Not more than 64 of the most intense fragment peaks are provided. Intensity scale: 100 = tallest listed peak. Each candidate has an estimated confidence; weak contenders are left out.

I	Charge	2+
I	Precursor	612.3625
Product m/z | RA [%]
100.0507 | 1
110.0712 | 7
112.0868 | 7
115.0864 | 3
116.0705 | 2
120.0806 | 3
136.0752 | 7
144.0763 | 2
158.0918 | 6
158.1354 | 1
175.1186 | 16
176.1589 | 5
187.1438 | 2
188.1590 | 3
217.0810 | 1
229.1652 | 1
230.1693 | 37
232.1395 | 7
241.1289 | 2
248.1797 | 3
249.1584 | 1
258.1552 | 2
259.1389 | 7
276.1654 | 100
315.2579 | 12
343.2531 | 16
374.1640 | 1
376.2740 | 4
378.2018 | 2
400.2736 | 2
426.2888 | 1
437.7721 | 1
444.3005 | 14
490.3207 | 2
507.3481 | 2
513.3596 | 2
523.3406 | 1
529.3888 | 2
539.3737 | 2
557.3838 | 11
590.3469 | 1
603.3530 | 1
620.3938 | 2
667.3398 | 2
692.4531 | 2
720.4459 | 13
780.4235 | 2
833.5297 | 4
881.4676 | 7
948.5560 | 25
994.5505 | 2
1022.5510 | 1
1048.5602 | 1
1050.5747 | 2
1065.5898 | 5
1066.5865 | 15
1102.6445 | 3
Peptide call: [TMT6plex]-ITIYLDTR (near certain, 99%)
Chemical formula: C53[13C]4H95N12[15N]O16
Monoisotopic mass: 1222.7124 Da
Error: -1.6 ppm
Protein: Uncharacterized protein (NEMVEDRAFT_v1g240580, A7RTJ6)
Position in protein: 400-407
Fragment annotation:
175.1186 y1
276.1654 y2
667.3398 y5
780.4235 y6
881.4676 y7
343.2531 b1
444.3005 b2
557.3838 b3
720.4459 b4
833.5297 b5
948.5560 b6
158.0918 y1-NH3
258.1552 y2-H2O
259.1389 y2-NH3
374.1640 y3-NH3
426.2888 b2-H2O
539.3737 b3-H2O
315.2579 a1
529.3888 a3
692.4531 a4
603.3530 prec-H2O++
217.0810 internal DT
378.2018 internal TIY
112.0868 imm. R-NH3
136.0752 imm. Y
230.1693 cleaved tag

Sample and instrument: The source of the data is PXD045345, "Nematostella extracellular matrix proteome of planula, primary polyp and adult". This sample is of Nematostella vectensis origin. Conditions of this sample: material: decellularized mesoglea (extracellular matrix). Proteins were subjected to digestion with trypsin. For these measurements the instrument was Q Exactive.